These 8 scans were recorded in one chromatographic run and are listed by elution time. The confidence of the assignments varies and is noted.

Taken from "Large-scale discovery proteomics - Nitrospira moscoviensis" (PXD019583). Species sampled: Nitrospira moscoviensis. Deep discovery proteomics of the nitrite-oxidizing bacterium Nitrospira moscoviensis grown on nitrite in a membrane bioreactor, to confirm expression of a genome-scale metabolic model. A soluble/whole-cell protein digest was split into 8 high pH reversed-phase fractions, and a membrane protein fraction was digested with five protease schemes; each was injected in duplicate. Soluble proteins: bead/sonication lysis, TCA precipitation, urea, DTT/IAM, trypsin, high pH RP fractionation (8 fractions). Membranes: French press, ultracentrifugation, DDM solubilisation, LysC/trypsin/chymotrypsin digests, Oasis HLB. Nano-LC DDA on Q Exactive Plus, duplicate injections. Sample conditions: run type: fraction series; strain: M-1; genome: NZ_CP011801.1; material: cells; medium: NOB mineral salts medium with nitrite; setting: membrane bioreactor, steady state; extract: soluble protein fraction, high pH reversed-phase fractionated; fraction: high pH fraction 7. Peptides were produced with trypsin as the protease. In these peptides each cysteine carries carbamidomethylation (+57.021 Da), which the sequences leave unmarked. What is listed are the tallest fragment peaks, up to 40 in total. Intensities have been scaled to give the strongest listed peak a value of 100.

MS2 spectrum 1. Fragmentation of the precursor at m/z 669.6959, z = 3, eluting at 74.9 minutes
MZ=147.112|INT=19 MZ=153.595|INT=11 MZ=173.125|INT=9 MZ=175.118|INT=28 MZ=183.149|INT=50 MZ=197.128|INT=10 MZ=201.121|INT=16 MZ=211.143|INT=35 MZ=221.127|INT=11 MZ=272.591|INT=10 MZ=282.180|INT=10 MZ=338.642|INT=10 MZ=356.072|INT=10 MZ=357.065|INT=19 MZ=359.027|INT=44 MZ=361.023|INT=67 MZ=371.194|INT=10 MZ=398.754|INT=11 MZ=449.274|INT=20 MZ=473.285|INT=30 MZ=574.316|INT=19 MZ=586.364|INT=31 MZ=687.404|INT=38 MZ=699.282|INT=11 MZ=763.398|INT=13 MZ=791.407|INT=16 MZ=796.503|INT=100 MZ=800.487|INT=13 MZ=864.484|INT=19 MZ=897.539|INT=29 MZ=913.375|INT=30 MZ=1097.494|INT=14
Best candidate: THAAM(+15.99)GNVDLALPLLAQVR selected as M+1
Probability: 90%
Could also be: none
Elemental formula: C87H148N26O26S
Backbone bonds with an ion: 7 of 18
Measured neutral mass: 2006.066 Da (M+1 peak)
Assignments: 175.12 is y1+ | 473.29 is y4+ | 586.36 is y5+ | 796.50 is y7+ | 398.75 is y7++ | 699.28 is b7+ | 913.38 is b9+ | 1097.49 is b11+ | 282.18 is internal ALP

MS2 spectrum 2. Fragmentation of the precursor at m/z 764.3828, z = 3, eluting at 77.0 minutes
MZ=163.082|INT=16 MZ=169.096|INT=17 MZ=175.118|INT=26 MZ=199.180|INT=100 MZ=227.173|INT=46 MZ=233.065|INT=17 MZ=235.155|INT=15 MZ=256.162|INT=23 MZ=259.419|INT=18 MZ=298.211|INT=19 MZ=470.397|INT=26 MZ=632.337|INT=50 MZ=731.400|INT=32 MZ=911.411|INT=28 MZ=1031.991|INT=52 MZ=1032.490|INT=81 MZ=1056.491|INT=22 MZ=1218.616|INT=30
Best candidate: LLFVCNPNNPTGTMVSAEAVR selected as M+1
Probability: 85%
Could also be: none
Elemental formula: C98H160N28O31S2
Backbone bonds with an ion: 5 of 20
Measured neutral mass: 2290.127 Da (M+1 peak)
Assignments: 175.12 is y1+ | 632.34 is y6+ | 731.40 is y7+ | 1218.62 is y12+ | 1032.49 is y19++ | 227.17 is b2+ | 199.18 is a2+

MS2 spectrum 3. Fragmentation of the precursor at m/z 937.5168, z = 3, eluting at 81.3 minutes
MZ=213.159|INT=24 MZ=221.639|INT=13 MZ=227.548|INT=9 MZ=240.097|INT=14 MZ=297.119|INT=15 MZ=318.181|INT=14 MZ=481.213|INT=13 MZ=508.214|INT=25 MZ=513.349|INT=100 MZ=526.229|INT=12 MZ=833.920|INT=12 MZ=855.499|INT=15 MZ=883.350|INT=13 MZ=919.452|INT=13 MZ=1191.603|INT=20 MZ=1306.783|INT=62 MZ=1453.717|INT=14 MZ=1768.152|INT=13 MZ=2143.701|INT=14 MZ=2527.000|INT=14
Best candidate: QQGQTVMFVAIDGKPAGLLGVADPIKR selected as M+1
Probability: 60%
Could also be: none
Measured neutral mass: 2809.529 Da (M+1 peak)
Assignments: 513.35 is y4+ | 855.50 is y8+ | 1306.78 is y13+ | 240.10 is b2-NH3+ | 297.12 is b3-NH3+ | 526.23 is b5-NH3+ | 318.18 is internal FVA

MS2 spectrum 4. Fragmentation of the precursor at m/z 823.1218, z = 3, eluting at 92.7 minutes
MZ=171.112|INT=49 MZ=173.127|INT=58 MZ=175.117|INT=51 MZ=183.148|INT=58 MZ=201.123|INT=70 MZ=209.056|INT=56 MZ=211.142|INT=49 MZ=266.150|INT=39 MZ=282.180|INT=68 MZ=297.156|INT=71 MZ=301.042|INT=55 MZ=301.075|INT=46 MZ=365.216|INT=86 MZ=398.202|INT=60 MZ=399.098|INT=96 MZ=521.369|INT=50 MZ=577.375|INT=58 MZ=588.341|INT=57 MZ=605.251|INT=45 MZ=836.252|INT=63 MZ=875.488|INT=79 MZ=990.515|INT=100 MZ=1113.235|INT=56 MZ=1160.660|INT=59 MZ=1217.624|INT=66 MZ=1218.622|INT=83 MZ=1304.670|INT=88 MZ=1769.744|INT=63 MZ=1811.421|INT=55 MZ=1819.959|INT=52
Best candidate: TVQSVPPAVVLASGGLDSTVTAAVAR selected as M+1
Probability: 60%
Could also be: none
Measured neutral mass: 2466.344 Da (M+1 peak)
Assignments: 175.12 is y1+ | 588.34 is y6+ | 875.49 is y9+ | 990.52 is y10+ | 1304.67 is y14+ | 201.12 is b2+ | 398.20 is b4-H2O+ | 173.13 is a2+ | 266.15 is internal PPA | 365.22 is internal VPPA

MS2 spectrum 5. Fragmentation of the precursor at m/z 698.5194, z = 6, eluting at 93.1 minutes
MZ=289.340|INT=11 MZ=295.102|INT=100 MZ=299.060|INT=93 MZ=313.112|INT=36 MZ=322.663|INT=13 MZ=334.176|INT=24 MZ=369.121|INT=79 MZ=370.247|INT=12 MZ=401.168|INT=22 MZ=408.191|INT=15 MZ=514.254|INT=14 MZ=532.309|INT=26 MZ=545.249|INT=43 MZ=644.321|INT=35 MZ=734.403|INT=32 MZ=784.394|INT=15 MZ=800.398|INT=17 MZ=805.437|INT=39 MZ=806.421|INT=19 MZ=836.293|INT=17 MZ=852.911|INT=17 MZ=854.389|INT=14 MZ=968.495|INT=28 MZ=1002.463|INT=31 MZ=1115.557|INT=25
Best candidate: MNTVHVGETVPEQFKLDLKAEQEM(+15.99)LALLSDGVVHCTK selected as M+3
Probability: 35%
Could also be: M(+15.99)NTVHVGETVPEQFKLDLKAEQEMLALLSDGVVHCTK selected as M+3 (prob. 20%)
Measured neutral mass: 4185.073 Da (M+3 peak)
Assignments, assuming the first: 408.19 is y3+ | 545.25 is y4+ | 644.32 is y5+ | 322.66 is y5++ | 800.40 is y7+ | 1002.46 is y9+ | 1115.56 is y10+

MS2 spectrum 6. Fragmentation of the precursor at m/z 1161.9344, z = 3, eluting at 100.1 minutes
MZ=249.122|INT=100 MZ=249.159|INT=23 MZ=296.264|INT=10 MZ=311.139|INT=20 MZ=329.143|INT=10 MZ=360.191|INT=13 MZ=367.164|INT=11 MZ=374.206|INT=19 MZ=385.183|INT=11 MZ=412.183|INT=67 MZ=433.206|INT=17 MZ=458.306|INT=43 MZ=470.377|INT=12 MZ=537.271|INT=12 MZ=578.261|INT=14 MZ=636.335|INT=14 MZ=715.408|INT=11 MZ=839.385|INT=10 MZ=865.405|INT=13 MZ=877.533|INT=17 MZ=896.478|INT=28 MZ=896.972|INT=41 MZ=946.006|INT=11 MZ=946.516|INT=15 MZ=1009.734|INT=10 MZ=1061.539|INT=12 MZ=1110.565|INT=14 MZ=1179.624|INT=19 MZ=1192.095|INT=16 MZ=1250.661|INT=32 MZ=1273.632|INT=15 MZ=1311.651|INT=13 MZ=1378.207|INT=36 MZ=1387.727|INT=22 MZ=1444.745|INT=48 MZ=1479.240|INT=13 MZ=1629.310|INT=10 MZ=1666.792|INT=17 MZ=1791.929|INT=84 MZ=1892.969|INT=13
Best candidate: TFYITTPIYYVNDVPHIGHAYTTVAADVLAR selected as M+2
Probability: 50%
Could also be: TFYITTPIYYVN(+0.98)DVPHIGHAYTTVAADVLAR selected as M+1 (prob. 40%)
Measured neutral mass: 3482.781 Da (M+2 peak)
Assignments, assuming the first: 458.31 is y4+ | 715.41 is y7+ | 1179.62 is y11+ | 1250.66 is y12+ | 1387.73 is y13+ | 1444.75 is y14+ | 1791.93 is y17+ | 896.48 is y17++ | 946.01 is y18++ | 1378.21 is y25++ | 1479.24 is y27++ | 249.12 is b2+ | 412.18 is b3+ | 311.14 is internal FY | 329.14 is internal VND | 374.21 is internal PIY | 537.27 is internal PIYY | 636.34 is internal PIYYV | 896.97 is y17++ M+1 | 946.52 is y18++ M+1

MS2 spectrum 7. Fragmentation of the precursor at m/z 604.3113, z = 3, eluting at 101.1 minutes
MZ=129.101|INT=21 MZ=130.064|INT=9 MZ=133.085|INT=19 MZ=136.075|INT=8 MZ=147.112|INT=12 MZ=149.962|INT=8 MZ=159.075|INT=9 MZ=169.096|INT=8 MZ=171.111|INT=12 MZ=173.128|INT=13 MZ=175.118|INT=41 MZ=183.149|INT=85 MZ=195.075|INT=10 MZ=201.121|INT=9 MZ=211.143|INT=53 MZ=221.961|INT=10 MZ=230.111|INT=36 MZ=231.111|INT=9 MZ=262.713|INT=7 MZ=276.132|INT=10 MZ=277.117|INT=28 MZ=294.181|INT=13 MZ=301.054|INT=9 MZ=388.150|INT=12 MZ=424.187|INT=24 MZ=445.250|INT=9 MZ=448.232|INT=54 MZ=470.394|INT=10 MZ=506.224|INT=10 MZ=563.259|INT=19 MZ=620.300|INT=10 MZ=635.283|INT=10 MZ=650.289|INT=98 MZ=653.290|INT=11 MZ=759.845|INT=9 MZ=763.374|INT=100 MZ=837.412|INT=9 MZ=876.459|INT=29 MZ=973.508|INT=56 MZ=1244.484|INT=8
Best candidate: TQFEFLAPILSDCLR selected as M+1
Probability: 99%
Could also be: none
Elemental formula: C82H128N20O24S
Backbone bonds with an ion: 10 of 14
Measured neutral mass: 1809.912 Da (M+1 peak)
Assignments: 175.12 is y1+ | 448.23 is y3+ | 563.26 is y4+ | 650.29 is y5+ | 763.37 is y6+ | 876.46 is y7+ | 973.51 is y8+ | 230.11 is b2+ | 506.22 is b4+ | 653.29 is b5+ | 837.41 is b7+ | 635.28 is b5-H2O+ | 169.10 is internal AP | 173.13 is internal LS-CO | 183.15 is internal PI-CO | 201.12 is internal LS | 211.14 is internal PI | 276.13 is internal QF | 277.12 is internal FE | 424.19 is internal FEF

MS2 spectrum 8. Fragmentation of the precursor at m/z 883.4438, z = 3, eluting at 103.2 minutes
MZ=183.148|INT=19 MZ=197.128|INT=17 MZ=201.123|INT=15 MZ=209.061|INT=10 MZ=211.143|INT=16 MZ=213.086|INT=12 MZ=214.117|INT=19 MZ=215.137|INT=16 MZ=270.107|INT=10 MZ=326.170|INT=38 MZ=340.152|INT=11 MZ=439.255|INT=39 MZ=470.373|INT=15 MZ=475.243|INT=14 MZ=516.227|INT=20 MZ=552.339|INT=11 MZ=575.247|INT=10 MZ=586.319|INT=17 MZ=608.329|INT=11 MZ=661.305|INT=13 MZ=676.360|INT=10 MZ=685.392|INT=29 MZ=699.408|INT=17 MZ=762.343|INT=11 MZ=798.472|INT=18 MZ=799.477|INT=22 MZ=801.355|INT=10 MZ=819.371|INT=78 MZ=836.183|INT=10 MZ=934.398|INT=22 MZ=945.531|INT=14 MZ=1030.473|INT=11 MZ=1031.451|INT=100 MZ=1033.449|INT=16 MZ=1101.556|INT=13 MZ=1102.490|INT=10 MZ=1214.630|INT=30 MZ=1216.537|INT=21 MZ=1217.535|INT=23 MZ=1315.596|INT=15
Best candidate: IPLDIFVFEGTVVNAPN(+0.98)GTGEWNR selected as M+2
Probability: 90%
Could also be: none
Elemental formula: C121H180N30O37
Backbone bonds with an ion: 15 of 23
Measured neutral mass: 2647.310 Da (M+2 peak)
Assignments: 475.24 is y3+ | 661.31 is y5+ | 762.34 is y6+ | 819.37 is y7+ | 934.40 is y8+ | 1031.45 is y9+ | 516.23 is y9++ | 1102.49 is y10+ | 1216.54 is y11+ | 1315.60 is y12+ | 211.14 is b2+ | 439.26 is b4+ | 552.34 is b5+ | 699.41 is b6+ | 798.47 is b7+ | 945.53 is b8+ | 801.36 is y7-H2O+ | 1214.63 is b11-H2O+ | 183.15 is a2+ | 201.12 is internal TV | 213.09 is internal PN(+0.98) | 214.12 is internal VN | 270.11 is internal PN(+0.98)G | 326.17 is internal PLD | 586.32 is internal PLDIF | 685.39 is internal PLDIFV | 799.48 is b7+ M+1 | 1217.54 is y11+ M+1